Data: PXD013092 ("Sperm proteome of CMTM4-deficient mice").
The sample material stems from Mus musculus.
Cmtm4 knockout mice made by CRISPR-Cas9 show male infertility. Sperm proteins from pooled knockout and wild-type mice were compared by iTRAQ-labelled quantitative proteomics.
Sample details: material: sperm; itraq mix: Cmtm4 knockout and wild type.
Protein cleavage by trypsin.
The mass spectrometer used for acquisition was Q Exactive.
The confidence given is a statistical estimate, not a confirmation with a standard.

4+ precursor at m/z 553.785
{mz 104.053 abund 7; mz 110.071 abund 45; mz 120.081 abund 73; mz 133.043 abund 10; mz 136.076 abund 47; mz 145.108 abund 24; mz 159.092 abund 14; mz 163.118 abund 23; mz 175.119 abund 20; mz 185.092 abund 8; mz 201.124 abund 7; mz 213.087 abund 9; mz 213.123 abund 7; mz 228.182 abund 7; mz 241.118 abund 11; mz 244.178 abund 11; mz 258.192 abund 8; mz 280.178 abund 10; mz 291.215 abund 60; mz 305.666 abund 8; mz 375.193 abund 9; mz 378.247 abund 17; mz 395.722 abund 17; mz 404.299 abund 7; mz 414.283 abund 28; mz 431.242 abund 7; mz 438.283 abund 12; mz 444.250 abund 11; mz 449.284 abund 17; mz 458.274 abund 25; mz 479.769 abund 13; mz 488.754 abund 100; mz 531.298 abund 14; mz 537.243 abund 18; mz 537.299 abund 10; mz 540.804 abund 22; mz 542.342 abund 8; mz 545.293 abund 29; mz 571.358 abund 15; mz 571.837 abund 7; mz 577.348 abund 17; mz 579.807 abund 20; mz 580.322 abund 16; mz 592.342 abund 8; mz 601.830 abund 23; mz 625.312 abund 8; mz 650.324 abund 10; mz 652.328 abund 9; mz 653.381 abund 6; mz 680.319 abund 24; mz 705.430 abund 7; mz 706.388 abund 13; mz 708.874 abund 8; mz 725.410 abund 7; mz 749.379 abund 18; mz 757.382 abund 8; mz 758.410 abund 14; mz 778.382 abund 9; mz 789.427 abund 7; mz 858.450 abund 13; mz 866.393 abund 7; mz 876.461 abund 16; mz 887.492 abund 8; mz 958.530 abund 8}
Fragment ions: -
Proposed peptide: unidentified
Neutral mass: 2211.111 Da